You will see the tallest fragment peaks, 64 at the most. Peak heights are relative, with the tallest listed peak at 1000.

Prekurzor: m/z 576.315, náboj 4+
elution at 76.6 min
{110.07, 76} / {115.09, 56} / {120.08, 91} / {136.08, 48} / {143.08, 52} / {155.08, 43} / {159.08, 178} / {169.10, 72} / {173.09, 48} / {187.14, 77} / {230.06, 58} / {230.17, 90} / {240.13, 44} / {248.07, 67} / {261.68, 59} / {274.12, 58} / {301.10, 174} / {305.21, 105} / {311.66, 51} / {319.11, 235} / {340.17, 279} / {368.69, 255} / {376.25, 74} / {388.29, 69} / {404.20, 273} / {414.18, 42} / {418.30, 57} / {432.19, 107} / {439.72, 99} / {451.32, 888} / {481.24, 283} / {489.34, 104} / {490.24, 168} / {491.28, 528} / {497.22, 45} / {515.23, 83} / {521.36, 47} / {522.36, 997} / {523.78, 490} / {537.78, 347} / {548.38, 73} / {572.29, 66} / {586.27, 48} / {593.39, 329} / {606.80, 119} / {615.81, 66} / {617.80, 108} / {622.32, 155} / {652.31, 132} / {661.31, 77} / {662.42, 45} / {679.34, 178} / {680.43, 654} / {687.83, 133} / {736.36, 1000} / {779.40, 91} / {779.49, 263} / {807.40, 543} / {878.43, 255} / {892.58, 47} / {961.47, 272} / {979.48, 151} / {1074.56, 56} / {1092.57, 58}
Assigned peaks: b5 736.36, y2 522.36, y1 451.32, y4 680.43, b6 807.40, b2 491.28, y3 593.39, b8-H2O 961.47, y5 779.49, b7 878.43, internal C[Carbamidomethyl]SA 319.11, b4 679.34, internal SA 159.08, internal C[Carbamidomethyl]SA-H2O 301.10, b3 622.32, b8 979.48, internal IC[Carbamidomethyl]SA 432.19, whole tag 305.21, a6 779.40, b1 376.25, internal C[Carbamidomethyl]S 248.07, y2++ 261.68, b9 1092.57, internal IC[Carbamidomethyl] 274.12, internal C[Carbamidomethyl]S-H2O 230.06, internal AA-CO 115.09, b9-H2O 1074.56, internal AA 143.08, internal AT 173.09, y6 892.58, y4-H2O 662.42, internal AT-H2O 155.08
Peptide: [TMTpro]-ADMGGAATIC[Carbamidomethyl]SAIVSAAK[TMTpro] (0.99)
Mods: a TMTpro tag on the N-terminus, carbamidomethylation on C10 and a TMTpro tag on K18 | Calculated monoisotopic mass: 2301.2318 Da | Bonds covered: 15 of 17 | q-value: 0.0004 | Protein match: Cytosol aminopeptidase (LAP3, P28838) | Protein positions: 304-321 | Species: Homo sapiens | Observed mass: 2301.231 Da | Residues the ladder does not order: C10-A12

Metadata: The sample analysed here came from Homo sapiens. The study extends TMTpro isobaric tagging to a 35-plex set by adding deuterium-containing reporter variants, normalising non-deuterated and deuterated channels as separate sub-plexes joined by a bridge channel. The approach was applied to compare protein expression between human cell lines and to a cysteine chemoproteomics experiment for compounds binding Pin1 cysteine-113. Experimental condition: material: cells. Digestion enzyme: trypsin. Fragmentation was done with HCD.